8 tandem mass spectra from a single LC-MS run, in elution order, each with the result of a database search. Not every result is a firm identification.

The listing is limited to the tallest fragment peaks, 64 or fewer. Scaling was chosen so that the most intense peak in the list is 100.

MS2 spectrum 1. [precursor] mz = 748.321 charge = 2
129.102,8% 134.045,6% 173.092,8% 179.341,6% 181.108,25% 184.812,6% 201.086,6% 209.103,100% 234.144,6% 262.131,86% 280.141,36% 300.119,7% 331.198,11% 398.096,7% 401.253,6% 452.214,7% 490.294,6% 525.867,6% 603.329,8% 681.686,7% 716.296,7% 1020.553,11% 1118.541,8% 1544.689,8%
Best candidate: HAAPAPS[Phospho]AKSS[Phospho]PSK - possible, 40%; alternatively HAAPAPSAKS[Phospho]S[Phospho]PSK - unlikely, 30%; alternatively HAAPAPS[Phospho]AKS[Phospho]SPSK - unlikely, 15%
Same sequence; the site is what is uncertain.
Source protein: Dihydropyrimidinase-related protein 1 (Crmp1, P97427)
Protein positions: 512-525
Peak labels (best match):
129.102,8% [y1-H2O] 134.045,6% [n/a] 173.092,8% [n/a] 179.341,6% [n/a] 181.108,25% [a2] 184.812,6% [n/a] 201.086,6% [n/a] 209.103,100% [b2] 234.144,6% [y2] 262.131,86% [b3-H2O] 280.141,36% [b3] 300.119,7% [n/a] 331.198,11% [y3] 398.096,7% [n/a] 401.253,6% [n/a] 452.214,7% [n/a] 490.294,6% [n/a] 525.867,6% [n/a] 603.329,8% [n/a] 681.686,7% [n/a] 716.296,7% [n/a] 1020.553,11% [n/a] 1118.541,8% [y11-H3PO4] 1544.689,8% [n/a]

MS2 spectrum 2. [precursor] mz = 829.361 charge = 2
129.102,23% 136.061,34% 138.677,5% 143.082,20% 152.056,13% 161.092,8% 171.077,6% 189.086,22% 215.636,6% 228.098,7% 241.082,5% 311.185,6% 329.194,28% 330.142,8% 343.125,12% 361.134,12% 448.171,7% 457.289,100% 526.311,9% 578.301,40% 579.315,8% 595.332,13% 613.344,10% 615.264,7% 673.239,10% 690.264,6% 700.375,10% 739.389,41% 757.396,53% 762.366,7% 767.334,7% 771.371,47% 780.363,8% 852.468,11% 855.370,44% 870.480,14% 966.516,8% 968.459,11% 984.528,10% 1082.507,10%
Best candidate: STGDSQNLGSSS[Phospho]PGRK - probable, 95%
Share of listed intensity explained: 58%
Bonds covered: 7 of 15
Source protein: Growth arrest-specific protein 7 (Gas7, Q60780)
Protein positions: 97-112
Order taken from the database: S1-T2, G3-D4, G9-S12, P13-K16
Peak labels:
129.102,23% [y1-H2O] 136.061,34% [n/a] 138.677,5% [n/a] 143.082,20% [n/a] 152.056,13% [n/a] 161.092,8% [a2] 171.077,6% [b2-H2O] 189.086,22% [b2] 215.636,6% [n/a] 228.098,7% [b3-H2O] 241.082,5% [n/a] 311.185,6% [internal PGR] 329.194,28% [n/a] 330.142,8% [internal SQN] 343.125,12% [b4-H2O] 361.134,12% [b4] 448.171,7% [b5] 457.289,100% [y4] 526.311,9% [y5-H3PO4] 578.301,40% [n/a] 579.315,8% [n/a] 595.332,13% [n/a] 613.344,10% [y6-H3PO4] 615.264,7% [n/a] 673.239,10% [b7-NH3] 690.264,6% [b7] 700.375,10% [y7-H3PO4] 739.389,41% [n/a] 757.396,53% [y8-H3PO4] 762.366,7% [n/a] 767.334,7% [n/a] 771.371,47% [n/a] 780.363,8% [parent-H3PO4^2+] 852.468,11% [n/a] 855.370,44% [y8] 870.480,14% [y9-H3PO4] 966.516,8% [n/a] 968.459,11% [y9] 984.528,10% [y10-H3PO4] 1082.507,10% [y10]

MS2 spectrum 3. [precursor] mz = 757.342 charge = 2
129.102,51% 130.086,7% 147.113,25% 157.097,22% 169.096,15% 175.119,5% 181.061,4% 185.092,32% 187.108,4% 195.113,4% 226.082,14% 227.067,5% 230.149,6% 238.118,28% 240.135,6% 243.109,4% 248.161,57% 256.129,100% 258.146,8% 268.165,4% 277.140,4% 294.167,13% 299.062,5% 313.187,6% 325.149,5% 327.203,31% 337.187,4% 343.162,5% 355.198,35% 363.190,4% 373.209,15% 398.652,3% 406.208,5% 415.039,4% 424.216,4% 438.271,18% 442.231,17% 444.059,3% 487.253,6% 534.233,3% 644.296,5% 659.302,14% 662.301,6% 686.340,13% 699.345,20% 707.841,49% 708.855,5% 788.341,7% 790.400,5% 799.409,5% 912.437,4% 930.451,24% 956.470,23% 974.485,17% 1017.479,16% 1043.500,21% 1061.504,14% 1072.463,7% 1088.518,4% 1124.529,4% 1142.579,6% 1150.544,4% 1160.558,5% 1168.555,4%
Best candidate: SPAVSPSKTS[Phospho]EDTK - possible, 60%; alternatively SPAVSPSKT[Phospho]SEDTK - possible, 40%
Same sequence; the site is what is uncertain.
Source protein: Beta-adducin (Add2, Q9QYB8)
Protein positions: 614-627
Peak labels (best match):
129.102,51% [y1-H2O] 130.086,7% [y1-NH3] 147.113,25% [y1] 157.097,22% [a2] 169.096,15% [internal PA] 175.119,5% [n/a] 181.061,4% [n/a] 185.092,32% [b2] 187.108,4% [internal VS] 195.113,4% [n/a] 226.082,14% [n/a] 227.067,5% [n/a] 230.149,6% [y2-H2O] 238.118,28% [b3-H2O] 240.135,6% [internal AVS-H2O] 243.109,4% [n/a] 248.161,57% [y2] 256.129,100% [b3] 258.146,8% [internal AVS] 268.165,4% [internal PAV] 277.140,4% [n/a] 294.167,13% [n/a] 299.062,5% [n/a] 313.187,6% [internal PSK] 325.149,5% [n/a] 327.203,31% [a4] 337.187,4% [b4-H2O] 343.162,5% [n/a] 355.198,35% [b4] 363.190,4% [y3] 373.209,15% [n/a] 398.652,3% [n/a] 406.208,5% [n/a] 415.039,4% [n/a] 424.216,4% [b5-H2O] 438.271,18% [n/a] 442.231,17% [b5] 444.059,3% [n/a] 487.253,6% [n/a] 534.233,3% [n/a] 644.296,5% [n/a] 659.302,14% [n/a] 662.301,6% [y6-H3PO4] 686.340,13% [n/a] 699.345,20% [n/a] 707.841,49% [n/a] 708.855,5% [n/a] 788.341,7% [n/a] 790.400,5% [y7-H3PO4] 799.409,5% [n/a] 912.437,4% [n/a] 930.451,24% [n/a] 956.470,23% [n/a] 974.485,17% [y9-H3PO4] 1017.479,16% [n/a] 1043.500,21% [n/a] 1061.504,14% [y10-H3PO4] 1072.463,7% [y9] 1088.518,4% [n/a] 1124.529,4% [n/a] 1142.579,6% [n/a] 1150.544,4% [n/a] 1160.558,5% [n/a] 1168.555,4% [b12-H3PO4]

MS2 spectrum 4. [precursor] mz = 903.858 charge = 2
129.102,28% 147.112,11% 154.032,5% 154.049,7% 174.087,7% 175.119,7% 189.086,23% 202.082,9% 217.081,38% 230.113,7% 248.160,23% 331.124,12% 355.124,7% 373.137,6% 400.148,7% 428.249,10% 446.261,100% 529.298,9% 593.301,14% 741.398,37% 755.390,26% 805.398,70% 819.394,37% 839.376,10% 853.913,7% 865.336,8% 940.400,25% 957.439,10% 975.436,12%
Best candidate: SENSSTQSS[Phospho]PEM[Oxidation]PTTK - likely, 75%; alternatively SENSSTQS[Phospho]SPEM[Oxidation]PTTK - unlikely, 25%
Same sequence; the site is what is uncertain.
Source protein: Rap1 GTPase-activating protein 1 (Rap1gap, A2ALS5)
Protein positions: 534-549
Peak labels (best match):
129.102,28% [y1-H2O] 147.112,11% [y1] 154.032,5% [n/a] 154.049,7% [n/a] 174.087,7% [internal NS-CO] 175.119,7% [n/a] 189.086,23% [a2] 202.082,9% [internal NS] 217.081,38% [b2] 230.113,7% [internal TQ] 248.160,23% [y2] 331.124,12% [b3] 355.124,7% [n/a] 373.137,6% [n/a] 400.148,7% [b4-H2O] 428.249,10% [y4-H2O] 446.261,100% [y4] 529.298,9% [y5-CH4SO] 593.301,14% [y5] 741.398,37% [n/a] 755.390,26% [y7-CH4SO] 805.398,70% [n/a] 819.394,37% [y7] 839.376,10% [n/a] 853.913,7% [n/a] 865.336,8% [n/a] 940.400,25% [n/a] 957.439,10% [n/a] 975.436,12% [y9-H3PO4]

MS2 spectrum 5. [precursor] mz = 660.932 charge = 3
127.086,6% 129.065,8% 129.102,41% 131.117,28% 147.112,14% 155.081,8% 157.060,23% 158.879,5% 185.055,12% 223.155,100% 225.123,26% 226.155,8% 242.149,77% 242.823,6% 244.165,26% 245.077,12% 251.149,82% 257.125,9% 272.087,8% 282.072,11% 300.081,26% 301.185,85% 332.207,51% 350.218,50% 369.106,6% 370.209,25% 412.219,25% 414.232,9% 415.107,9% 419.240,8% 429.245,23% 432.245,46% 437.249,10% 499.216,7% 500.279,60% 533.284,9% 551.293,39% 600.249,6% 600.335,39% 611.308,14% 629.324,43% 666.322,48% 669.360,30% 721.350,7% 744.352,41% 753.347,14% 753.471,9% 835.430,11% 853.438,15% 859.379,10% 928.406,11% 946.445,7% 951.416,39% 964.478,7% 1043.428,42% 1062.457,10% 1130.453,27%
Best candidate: HIVSNDSSDS[Phospho]DDEAQGPK - likely, 80%; alternatively HIVSNDSS[Phospho]DSDDEAQGPK - unlikely, 15%
Same sequence; the site is what is uncertain.
Source protein: Cytosolic phospholipase A2 (Pla2g4a, P47713)
Protein positions: 428-445
Peak labels (best match):
127.086,6% [internal GP-CO] 129.065,8% [n/a] 129.102,41% [y1-H2O] 131.117,28% [n/a] 147.112,14% [y1] 155.081,8% [internal GP] 157.060,23% [n/a] 158.879,5% [n/a] 185.055,12% [n/a] 223.155,100% [a2] 225.123,26% [n/a] 226.155,8% [y2-H2O] 242.149,77% [n/a] 242.823,6% [n/a] 244.165,26% [y2] 245.077,12% [internal DE] 251.149,82% [b2] 257.125,9% [internal AQG] 272.087,8% [n/a] 282.072,11% [n/a] 300.081,26% [n/a] 301.185,85% [y3] 332.207,51% [b3-H2O] 350.218,50% [b3] 369.106,6% [n/a] 370.209,25% [n/a] 412.219,25% [y4-NH3] 414.232,9% [internal IVSN] 415.107,9% [n/a] 419.240,8% [b4-H2O] 429.245,23% [y4] 432.245,46% [n/a] 437.249,10% [b4] 499.216,7% [n/a] 500.279,60% [y5] 533.284,9% [b5-H2O] 551.293,39% [b5] 600.249,6% [n/a] 600.335,39% [n/a] 611.308,14% [y6-H2O] 629.324,43% [y6] 666.322,48% [b6] 669.360,30% [n/a] 721.350,7% [n/a] 744.352,41% [y7] 753.347,14% [b7] 753.471,9% [n/a] 835.430,11% [n/a] 853.438,15% [n/a] 859.379,10% [y8] 928.406,11% [y9-H3PO4] 946.445,7% [n/a] 951.416,39% [n/a] 964.478,7% [n/a] 1043.428,42% [y10-H3PO4] 1062.457,10% [n/a] 1130.453,27% [y11-H3PO4]

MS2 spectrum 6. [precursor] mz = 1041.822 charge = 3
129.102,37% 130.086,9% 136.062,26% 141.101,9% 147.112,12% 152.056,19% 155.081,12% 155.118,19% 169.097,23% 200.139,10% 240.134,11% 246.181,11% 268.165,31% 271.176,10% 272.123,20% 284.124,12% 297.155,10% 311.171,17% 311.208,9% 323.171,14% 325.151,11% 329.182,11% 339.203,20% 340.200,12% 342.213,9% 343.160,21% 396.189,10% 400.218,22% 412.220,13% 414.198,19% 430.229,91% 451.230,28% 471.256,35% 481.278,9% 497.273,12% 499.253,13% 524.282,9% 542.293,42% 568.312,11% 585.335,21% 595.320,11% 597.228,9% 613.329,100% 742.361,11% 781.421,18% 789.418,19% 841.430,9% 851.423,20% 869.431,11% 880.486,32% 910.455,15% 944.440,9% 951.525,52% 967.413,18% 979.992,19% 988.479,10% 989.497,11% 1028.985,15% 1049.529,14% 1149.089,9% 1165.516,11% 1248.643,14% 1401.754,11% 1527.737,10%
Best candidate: KAEAAAAPAVAPGPAQPGHVS[Phospho]PTPATTS[Phospho]PGEK - probable, 90%
Share of listed intensity explained: 69%
Bonds covered: 15 of 31
Source protein: Numb-like protein (Numbl, O08919)
Protein positions: 243-274
Order taken from the database: K1-A2, P8-A9, P12-Q16, P17-S21, P22-T23, P24-T27, P29-E31
Peak labels:
129.102,37% [y1-H2O] 130.086,9% [y1-NH3] 136.062,26% [n/a] 141.101,9% [internal AP-CO] 147.112,12% [y1] 152.056,19% [n/a] 155.081,12% [internal PG] 155.118,19% [n/a] 169.097,23% [internal AP] 200.139,10% [b2] 240.134,11% [internal AAP] 246.181,11% [n/a] 268.165,31% [internal PAV] 271.176,10% [n/a] 272.123,20% [internal AEA] 284.124,12% [internal PGE] 297.155,10% [internal PAQ] 311.171,17% [b3-H2O] 311.208,9% [n/a] 323.171,14% [internal APGP] 325.151,11% [n/a] 329.182,11% [b3] 339.203,20% [internal APAV] 340.200,12% [n/a] 342.213,9% [n/a] 343.160,21% [internal AEAA] 396.189,10% [n/a] 400.218,22% [b4] 412.220,13% [y4-H2O] 414.198,19% [n/a] 430.229,91% [y4] 451.230,28% [internal PGPAQ] 471.256,35% [b5] 481.278,9% [n/a] 497.273,12% [n/a] 499.253,13% [y5-H3PO4] 524.282,9% [b6-H2O] 542.293,42% [b6] 568.312,11% [n/a] 585.335,21% [a7] 595.320,11% [b7-H2O] 597.228,9% [y5] 613.329,100% [b7] 742.361,11% [n/a] 781.421,18% [b9] 789.418,19% [n/a] 841.430,9% [n/a] 851.423,20% [n/a] 869.431,11% [y9-H3PO4] 880.486,32% [b10] 910.455,15% [n/a] 944.440,9% [n/a] 951.525,52% [b11] 967.413,18% [y9] 979.992,19% [n/a] 988.479,10% [n/a] 989.497,11% [n/a] 1028.985,15% [n/a] 1049.529,14% [n/a] 1149.089,9% [n/a] 1165.516,11% [y11] 1248.643,14% [n/a] 1401.754,11% [b16] 1527.737,10% [n/a]

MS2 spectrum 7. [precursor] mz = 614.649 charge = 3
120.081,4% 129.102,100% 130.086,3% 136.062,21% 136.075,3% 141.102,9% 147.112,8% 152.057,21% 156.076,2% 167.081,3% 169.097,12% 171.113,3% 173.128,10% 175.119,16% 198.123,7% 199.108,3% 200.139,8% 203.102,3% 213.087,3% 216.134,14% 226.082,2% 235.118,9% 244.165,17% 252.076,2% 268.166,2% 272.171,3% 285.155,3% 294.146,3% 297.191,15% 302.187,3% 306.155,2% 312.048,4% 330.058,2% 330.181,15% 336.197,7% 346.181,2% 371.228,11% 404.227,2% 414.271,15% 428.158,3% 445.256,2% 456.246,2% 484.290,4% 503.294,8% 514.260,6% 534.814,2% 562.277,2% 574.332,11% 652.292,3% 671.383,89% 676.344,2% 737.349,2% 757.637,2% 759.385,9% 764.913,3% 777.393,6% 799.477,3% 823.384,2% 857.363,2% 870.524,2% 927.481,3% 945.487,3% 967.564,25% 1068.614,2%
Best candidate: SKS[Phospho]FLMTPAKPAVTQR - probable, 90%; alternatively S[Phospho]KSFLMTPAKPAVTQR - unlikely, 5%
Same sequence; the site is what is uncertain.
Share of listed intensity explained: 42%
Bonds covered: 10 of 15
Source protein: Capping protein inhibiting regulator of actin like (Cracdl, E9Q3M9)
Protein positions: 1092-1107
Order taken from the database: S1-K2, S3-M6, T14-Q15
Peak labels (best match):
120.081,4% [immonium F] 129.102,100% [n/a] 130.086,3% [n/a] 136.062,21% [n/a] 136.075,3% [n/a] 141.102,9% [n/a] 147.112,8% [n/a] 152.057,21% [n/a] 156.076,2% [n/a] 167.081,3% [n/a] 169.097,12% [n/a] 171.113,3% [n/a] 173.128,10% [n/a] 175.119,16% [y1] 198.123,7% [b2-H2O] 199.108,3% [b2-NH3] 200.139,8% [n/a] 203.102,3% [n/a] 213.087,3% [n/a] 216.134,14% [b2] 226.082,2% [n/a] 235.118,9% [n/a] 244.165,17% [n/a] 252.076,2% [n/a] 268.166,2% [internal PAV] 272.171,3% [n/a] 285.155,3% [b3-H3PO4] 294.146,3% [n/a] 297.191,15% [internal PAK] 302.187,3% [n/a] 306.155,2% [n/a] 312.048,4% [n/a] 330.058,2% [n/a] 330.181,15% [n/a] 336.197,7% [y6^2+] 346.181,2% [internal LMT] 371.228,11% [n/a] 404.227,2% [y3] 414.271,15% [n/a] 428.158,3% [internal S[Phospho]FL] 445.256,2% [n/a] 456.246,2% [n/a] 484.290,4% [y9^2+] 503.294,8% [y4] 514.260,6% [n/a] 534.814,2% [y10^2+] 562.277,2% [n/a] 574.332,11% [y5] 652.292,3% [n/a] 671.383,89% [y6] 676.344,2% [b6-H3PO4] 737.349,2% [n/a] 757.637,2% [n/a] 759.385,9% [n/a] 764.913,3% [y14-H3PO4^2+] 777.393,6% [b7-H3PO4] 799.477,3% [y7] 823.384,2% [n/a] 857.363,2% [b7-H2O] 870.524,2% [y8] 927.481,3% [n/a] 945.487,3% [b9-H3PO4] 967.564,25% [y9] 1068.614,2% [y10]

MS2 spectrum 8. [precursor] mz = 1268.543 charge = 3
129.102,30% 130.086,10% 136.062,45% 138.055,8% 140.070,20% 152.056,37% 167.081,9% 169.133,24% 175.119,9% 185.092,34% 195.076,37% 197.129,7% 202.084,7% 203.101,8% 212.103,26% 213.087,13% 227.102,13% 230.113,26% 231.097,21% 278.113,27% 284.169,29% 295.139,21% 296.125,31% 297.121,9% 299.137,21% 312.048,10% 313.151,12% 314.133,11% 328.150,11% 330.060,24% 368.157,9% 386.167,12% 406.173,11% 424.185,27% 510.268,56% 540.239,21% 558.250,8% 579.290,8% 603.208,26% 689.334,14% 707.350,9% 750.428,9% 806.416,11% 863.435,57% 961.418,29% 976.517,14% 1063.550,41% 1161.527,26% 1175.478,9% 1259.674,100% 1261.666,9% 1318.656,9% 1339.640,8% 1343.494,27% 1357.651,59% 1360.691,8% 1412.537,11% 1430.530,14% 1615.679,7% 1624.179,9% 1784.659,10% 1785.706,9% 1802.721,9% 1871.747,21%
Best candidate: ETTQPETC[Carbamidomethyl]DGHGC[Carbamidomethyl]ETVSPSNSATPVSLGVQS[Phospho]PEHK - probable, 90%
Share of listed intensity explained: 65%
Bonds covered: 8 of 34
Source protein: Ankyrin-2 (Ank2, Q8C8R3)
Protein positions: 2725-2759
Order taken from the database: E1-T2, T3-P5, E6-V16, S17-T23, P24-V25, S26-L27, G28-S31, P32-E33, H34-K35
Peak labels:
129.102,30% [y1-H2O] 130.086,10% [y1-NH3] 136.062,45% [n/a] 138.055,8% [n/a] 140.070,20% [n/a] 152.056,37% [n/a] 167.081,9% [internal SP-H2O] 169.133,24% [internal PV-CO] 175.119,9% [n/a] 185.092,34% [internal SP] 195.076,37% [n/a] 197.129,7% [internal PV] 202.084,7% [internal SN] 203.101,8% [a2] 212.103,26% [internal TQ-H2O] 213.087,13% [b2-H2O] 227.102,13% [internal PE] 230.113,26% [internal TQ] 231.097,21% [b2] 278.113,27% [n/a] 284.169,29% [y2] 295.139,21% [n/a] 296.125,31% [n/a] 297.121,9% [n/a] 299.137,21% [internal PSN] 312.048,10% [n/a] 313.151,12% [n/a] 314.133,11% [b3-H2O] 328.150,11% [internal PET] 330.060,24% [n/a] 368.157,9% [n/a] 386.167,12% [internal SPSN] 406.173,11% [n/a] 424.185,27% [n/a] 510.268,56% [y4] 540.239,21% [b5-NH3] 558.250,8% [internal PSNSAT] 579.290,8% [y5-H3PO4] 603.208,26% [internal PETC[Carbamidomethyl]D] 689.334,14% [n/a] 707.350,9% [y6-H3PO4] 750.428,9% [n/a] 806.416,11% [y7-H3PO4] 863.435,57% [y8-H3PO4] 961.418,29% [y8] 976.517,14% [y9-H3PO4] 1063.550,41% [y10-H3PO4] 1161.527,26% [y10] 1175.478,9% [n/a] 1259.674,100% [y12-H3PO4] 1261.666,9% [n/a] 1318.656,9% [n/a] 1339.640,8% [y12-H2O] 1343.494,27% [n/a] 1357.651,59% [y12] 1360.691,8% [n/a] 1412.537,11% [n/a] 1430.530,14% [n/a] 1615.679,7% [y30-NH3^2+] 1624.179,9% [y30^2+] 1784.659,10% [b16-H2O] 1785.706,9% [n/a] 1802.721,9% [b16] 1871.747,21% [b17-H2O]

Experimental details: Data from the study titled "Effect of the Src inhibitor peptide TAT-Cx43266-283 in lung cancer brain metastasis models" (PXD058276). Sample source (organism): Mus musculus. Lysis in 8 M urea/HEPES with phosphatase inhibitors, reduction with DTT, alkylation with iodoacetamide, immobilized trypsin digestion, AssayMAP Bravo desalting and TiO2 phosphopeptide enrichment; LC-MS/MS on a Q Exactive. Conditions of this sample: extract: phosphopeptides (titanium dioxide enrichment). Protein digestion was performed with trypsin. The instrument in this experiment was Q Exactive.